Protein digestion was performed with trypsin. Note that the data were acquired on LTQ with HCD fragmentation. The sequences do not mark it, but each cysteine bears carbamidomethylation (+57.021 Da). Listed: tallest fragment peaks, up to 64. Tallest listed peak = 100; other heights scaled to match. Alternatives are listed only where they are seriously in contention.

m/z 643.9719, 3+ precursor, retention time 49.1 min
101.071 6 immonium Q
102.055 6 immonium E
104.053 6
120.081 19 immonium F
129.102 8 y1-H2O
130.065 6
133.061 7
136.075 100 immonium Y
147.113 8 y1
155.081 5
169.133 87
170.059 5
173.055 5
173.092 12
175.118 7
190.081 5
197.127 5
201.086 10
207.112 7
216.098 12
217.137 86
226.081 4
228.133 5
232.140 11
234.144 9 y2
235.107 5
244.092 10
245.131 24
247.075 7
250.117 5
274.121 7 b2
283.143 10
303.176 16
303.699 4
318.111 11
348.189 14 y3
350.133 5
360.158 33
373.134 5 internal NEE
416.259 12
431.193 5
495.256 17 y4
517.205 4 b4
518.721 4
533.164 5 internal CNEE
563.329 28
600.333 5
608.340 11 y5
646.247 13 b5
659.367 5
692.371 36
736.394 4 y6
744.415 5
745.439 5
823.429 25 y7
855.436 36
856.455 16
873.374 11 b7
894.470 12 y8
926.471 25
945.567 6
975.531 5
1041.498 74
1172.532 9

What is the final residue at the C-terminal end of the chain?
Lysine, symbol K.

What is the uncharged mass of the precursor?
1928.894 Da. Working: subtract the proton mass 1.00728 from the m/z, then multiply by 3.

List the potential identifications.
ICNEELNYASQLFNSK
Estimated probability: 99%
Other possibilities: n/a
Apparently also in the isolation window: LMDAYEFLAGR, 2+, precursor 643.31. Ions: 175.118 y1, 232.140 y2, 245.131 b2, 303.176 y3, 360.158 b3, 416.259 y4, 431.193 b4, 563.329 y5, 692.371 y6, 855.436 y7, 926.471 y8, 1041.498 y9, 1172.532 y10